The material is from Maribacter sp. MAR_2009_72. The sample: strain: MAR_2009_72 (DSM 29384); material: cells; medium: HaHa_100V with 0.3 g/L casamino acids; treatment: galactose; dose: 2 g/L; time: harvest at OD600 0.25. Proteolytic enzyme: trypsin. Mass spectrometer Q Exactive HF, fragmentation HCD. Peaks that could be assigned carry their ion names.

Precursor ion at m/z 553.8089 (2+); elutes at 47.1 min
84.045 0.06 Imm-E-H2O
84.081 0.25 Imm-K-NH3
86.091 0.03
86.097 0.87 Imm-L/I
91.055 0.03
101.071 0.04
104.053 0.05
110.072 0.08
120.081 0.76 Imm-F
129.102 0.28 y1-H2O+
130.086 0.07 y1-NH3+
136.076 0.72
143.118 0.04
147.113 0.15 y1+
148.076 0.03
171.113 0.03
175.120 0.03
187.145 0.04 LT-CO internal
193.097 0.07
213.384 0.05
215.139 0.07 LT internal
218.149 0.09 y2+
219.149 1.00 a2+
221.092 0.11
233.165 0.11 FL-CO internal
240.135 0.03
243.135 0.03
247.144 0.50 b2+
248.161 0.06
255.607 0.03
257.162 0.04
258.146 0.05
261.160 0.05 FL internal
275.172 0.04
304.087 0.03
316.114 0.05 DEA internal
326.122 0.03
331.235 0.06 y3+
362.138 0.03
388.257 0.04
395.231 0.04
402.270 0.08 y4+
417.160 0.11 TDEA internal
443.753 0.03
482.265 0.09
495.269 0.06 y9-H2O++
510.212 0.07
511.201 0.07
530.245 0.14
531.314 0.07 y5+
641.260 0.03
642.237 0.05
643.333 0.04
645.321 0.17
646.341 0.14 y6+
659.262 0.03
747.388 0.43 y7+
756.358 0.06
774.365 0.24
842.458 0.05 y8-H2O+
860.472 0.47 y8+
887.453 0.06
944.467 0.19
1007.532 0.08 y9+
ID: VFLTDEAIAK
Est. probability: 0.99
Formula: C51H83N11O16 | Monoisotopic mass: 1105.6019 Da | Precursor error: +1.2 ppm | Protein: ATP-dependent zinc metalloprotease FtsH (ftsH, A0A1H4J9T0) | Neutral mass: 1105.603 Da